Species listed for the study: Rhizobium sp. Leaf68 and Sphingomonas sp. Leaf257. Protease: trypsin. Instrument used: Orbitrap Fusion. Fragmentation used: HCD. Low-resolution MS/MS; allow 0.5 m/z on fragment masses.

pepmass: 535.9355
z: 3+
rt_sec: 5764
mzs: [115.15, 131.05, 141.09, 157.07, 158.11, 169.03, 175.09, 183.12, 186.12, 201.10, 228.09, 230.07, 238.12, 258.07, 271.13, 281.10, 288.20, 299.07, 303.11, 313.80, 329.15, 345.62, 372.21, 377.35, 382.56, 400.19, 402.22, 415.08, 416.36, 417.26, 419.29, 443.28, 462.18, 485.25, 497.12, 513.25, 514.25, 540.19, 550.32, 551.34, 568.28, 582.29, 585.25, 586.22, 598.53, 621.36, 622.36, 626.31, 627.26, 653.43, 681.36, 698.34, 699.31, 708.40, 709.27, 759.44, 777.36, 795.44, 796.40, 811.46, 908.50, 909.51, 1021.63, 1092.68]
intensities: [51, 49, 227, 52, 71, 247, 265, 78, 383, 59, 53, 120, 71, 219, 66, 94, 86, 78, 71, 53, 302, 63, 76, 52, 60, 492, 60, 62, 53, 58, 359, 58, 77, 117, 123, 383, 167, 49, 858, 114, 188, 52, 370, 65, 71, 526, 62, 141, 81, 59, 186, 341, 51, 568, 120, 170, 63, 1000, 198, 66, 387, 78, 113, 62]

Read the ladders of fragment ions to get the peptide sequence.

In neutral form, the 3+ precursor at m/z 535.9355 has a mass of 1604.785 Da.

Start at 19.018 (water plus a proton) and follow the y series from the C-terminus:
y1 175.09: +156.07 = R
y2 288.20: +113.11 = L/I
y3 419.29: +131.09 = M
y4 550.32: +131.03 = M
y5 621.36: +71.04 = A
y6 708.40: +87.04 = S
y7 795.44: +87.04 = S
y8 908.50: +113.06 = L/I
y9 1021.63: +113.13 = L/I
y10 1092.68: +71.05 = A
From the end of the y ladder to the whole peptide (MH+): 513.11 = unidentified residues

Starting from a proton (1.007), the b series reads from the N-terminus:
b2 186.12: +185.11 = maybe A + N, or G + K/Q; order not shown
b4 443.28: +257.16 = maybe A + W, or C(+57.02) + P, or E + K/Q, or R + T; order not shown
b6 585.25: +141.97 = a mass that would fit A + A
b7 698.34: +113.09 = L/I
b8 811.46: +113.12 = L/I

Between the cleavages of b 443.28 and y 1092.68, by the precursor mass: 70.84 = A

Reading, N- to C-terminus: <gap 185.11><gap 257.16>AALLSSAMMLR (unresolved stretches are given as masses). Each L may be isoleucine.

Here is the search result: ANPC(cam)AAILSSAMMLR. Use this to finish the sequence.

185.11 = AN (calculated 185.080)
257.16 = PC(cam) (calculated 257.083)
The peptide's calculated mass is 1604.784 Da.

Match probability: 0.99
Labelled peaks:
175.09,y1
288.20,y2
419.29,y3
550.32,y4
621.36,y5
708.40,y6
795.44,y7
908.50,y8
1021.63,y9
1092.68,y10
582.29,y11(2+)
186.12,b2
443.28,b4
585.25,b6
698.34,b7
811.46,b8
157.07,y1-H2O
402.22,y3-NH3
777.36,y7-H2O
653.43,y12-H2O(2+)
169.03,b2-NH3
497.12,b5-NH3
568.28,b6-NH3
681.36,b7-NH3
551.34,y4 M+1
586.22,b6 M+1
622.36,y5 M+1
699.31,b7 M+1
709.27,y6 M+1
796.40,y7 M+1
909.51,y8 M+1